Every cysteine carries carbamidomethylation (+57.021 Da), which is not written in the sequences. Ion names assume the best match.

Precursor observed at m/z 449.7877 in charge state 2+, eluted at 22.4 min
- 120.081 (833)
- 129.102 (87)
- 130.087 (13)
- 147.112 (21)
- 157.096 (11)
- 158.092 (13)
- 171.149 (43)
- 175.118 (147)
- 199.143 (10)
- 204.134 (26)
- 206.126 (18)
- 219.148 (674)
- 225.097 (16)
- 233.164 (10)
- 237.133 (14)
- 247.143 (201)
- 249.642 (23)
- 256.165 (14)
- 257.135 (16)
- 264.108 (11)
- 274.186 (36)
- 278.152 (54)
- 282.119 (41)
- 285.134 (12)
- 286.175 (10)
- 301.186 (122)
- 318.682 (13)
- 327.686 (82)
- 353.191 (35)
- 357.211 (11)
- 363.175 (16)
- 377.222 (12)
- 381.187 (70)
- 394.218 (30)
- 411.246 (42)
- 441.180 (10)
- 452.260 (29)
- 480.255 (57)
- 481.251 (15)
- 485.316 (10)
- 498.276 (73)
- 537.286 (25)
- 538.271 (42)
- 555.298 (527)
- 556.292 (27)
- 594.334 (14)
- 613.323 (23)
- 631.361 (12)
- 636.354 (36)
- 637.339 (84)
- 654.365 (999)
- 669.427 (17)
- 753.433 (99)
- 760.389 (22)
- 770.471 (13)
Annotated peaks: 147.112 = y1; 204.134 = y2; 301.186 = y3; 669.427 = y7; 770.471 = y8; 129.102 = y1-H2O; 130.087 = y1-NH3
Possible sequences: {"KTIAALPGK": 0.90}
Mods: none; Calculated monoisotopic mass: 897.5648 Da; Share of listed intensity explained: 6%; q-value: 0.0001; From protein: Protein deacetylase HDAC6 (Hdac6, Q9Z2V5); Protein positions: 880-888; Organism: Mus musculus
Another precursor seems to contribute: FVVGSHVR, 2+, precursor 450.75. Ions: 175.118 = y1; 247.143 = b2; 274.186 = y2; 411.246 = y3; 498.276 = y4; 555.298 = y5; 654.365 = y6; 753.433 = y7

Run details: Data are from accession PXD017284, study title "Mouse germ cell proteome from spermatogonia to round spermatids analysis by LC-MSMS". The sample was sourced from Mus musculus. Sample conditions: material: male germ cells; fraction: fraction 5. Digestion was done with trypsin. Instrument and fragmentation method: Q Exactive HF, HCD.